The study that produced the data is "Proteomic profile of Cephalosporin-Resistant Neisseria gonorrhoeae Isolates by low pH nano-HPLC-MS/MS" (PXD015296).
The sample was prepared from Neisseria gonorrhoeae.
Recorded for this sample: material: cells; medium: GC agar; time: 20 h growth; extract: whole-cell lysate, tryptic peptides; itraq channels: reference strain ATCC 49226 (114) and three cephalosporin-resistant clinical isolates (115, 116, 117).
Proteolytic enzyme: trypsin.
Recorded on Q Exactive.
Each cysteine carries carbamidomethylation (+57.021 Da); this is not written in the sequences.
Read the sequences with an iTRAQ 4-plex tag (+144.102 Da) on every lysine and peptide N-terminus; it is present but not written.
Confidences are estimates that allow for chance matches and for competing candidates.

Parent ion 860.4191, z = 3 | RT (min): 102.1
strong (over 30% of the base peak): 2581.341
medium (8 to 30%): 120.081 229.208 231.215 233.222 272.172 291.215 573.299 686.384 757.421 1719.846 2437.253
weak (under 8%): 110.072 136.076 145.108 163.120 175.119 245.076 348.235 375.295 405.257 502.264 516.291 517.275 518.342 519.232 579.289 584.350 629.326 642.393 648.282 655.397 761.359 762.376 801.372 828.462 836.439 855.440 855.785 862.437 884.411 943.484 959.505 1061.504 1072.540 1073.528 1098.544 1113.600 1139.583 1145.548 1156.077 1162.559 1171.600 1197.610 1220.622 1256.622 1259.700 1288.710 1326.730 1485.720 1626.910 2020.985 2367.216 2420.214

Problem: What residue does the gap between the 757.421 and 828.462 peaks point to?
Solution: The spacing of 71.041 matches alanine (A), whose residue mass is 71.037.

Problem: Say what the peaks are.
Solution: 175.119 is y1+, 272.172 is y2+, 629.326 is y5+, 801.372 is y7+, 1061.504 is y9+, 502.264 is b3+, 573.299 is b4+, 686.384 is b5+, 757.421 is b6+, 828.462 is b7+, 943.484 is b8+, 1072.540 is b9+, 1171.600 is b10+, 884.411 is y8-CH4SO+, 1098.544 is y10-CH4SO+, 1197.610 is y11-CH4SO+, 120.081 is Imm-F, 145.108 is tag ion

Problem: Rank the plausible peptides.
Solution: IEDAIAADEVFVTLM[+15.9949]GDEVEPR
Posterior probability: 90%
Runners-up: none

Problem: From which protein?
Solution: DNA gyrase subunit B (gyrB, Q5F5Z6), residues 759 to 780.

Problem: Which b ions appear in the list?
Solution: b3, b4, b5, b6, b7, b8, b9 and b10.